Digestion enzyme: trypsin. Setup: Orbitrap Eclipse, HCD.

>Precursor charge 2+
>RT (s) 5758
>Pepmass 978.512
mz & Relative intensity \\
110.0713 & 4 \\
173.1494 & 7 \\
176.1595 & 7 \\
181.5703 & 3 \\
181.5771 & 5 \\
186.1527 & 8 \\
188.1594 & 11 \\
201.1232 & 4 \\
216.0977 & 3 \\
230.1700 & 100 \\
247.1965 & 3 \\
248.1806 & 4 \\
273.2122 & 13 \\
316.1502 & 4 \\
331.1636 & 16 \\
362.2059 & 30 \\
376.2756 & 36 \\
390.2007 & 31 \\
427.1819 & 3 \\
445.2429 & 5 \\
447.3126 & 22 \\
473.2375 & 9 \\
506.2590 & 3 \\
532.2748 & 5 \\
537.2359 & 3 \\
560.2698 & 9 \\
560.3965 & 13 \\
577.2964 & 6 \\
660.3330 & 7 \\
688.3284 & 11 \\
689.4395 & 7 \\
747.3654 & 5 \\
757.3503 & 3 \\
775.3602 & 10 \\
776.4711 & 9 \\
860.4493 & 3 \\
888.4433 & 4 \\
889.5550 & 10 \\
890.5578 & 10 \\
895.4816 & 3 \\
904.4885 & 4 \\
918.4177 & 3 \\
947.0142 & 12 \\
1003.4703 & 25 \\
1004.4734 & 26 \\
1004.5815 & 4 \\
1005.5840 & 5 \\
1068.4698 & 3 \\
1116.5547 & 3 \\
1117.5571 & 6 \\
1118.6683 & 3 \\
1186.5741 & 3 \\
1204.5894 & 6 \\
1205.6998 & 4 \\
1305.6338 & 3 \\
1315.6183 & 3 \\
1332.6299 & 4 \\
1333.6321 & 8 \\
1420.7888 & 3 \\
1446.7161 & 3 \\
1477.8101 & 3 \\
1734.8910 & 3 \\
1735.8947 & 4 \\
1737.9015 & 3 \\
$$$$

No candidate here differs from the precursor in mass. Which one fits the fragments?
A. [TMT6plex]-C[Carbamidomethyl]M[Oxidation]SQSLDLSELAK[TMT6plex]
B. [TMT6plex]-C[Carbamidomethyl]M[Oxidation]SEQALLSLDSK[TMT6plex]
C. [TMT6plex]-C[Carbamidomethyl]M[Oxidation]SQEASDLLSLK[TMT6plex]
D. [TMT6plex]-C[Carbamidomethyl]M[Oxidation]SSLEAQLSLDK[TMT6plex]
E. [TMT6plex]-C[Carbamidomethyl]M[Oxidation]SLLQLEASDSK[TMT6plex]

[TMT6plex]-C[Carbamidomethyl]M[Oxidation]SQSLDLSELAK[TMT6plex], candidate A.

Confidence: very strong
Peak assignments:
cleaved tag	230.1700
int SLD	316.1502
a1	362.2059
y1	376.2756
b1	390.2007
y2	447.3126
b2-CH4SO	473.2375
b2	537.2359
b3-CH4SO	560.2698
y3	560.3965
b4-CH4SO	688.3284
y4	689.4395
b5-CH4SO	775.3602
y5	776.4711
b6-CH4SO	888.4433
y6	889.5550
y6 iso1	890.5578
b7-CH4SO	1003.4703
b7-CH4SO iso1	1004.4734
y7	1004.5815
y7 iso1	1005.5840
b8-CH4SO	1116.5547
b10-CH4SO	1332.6299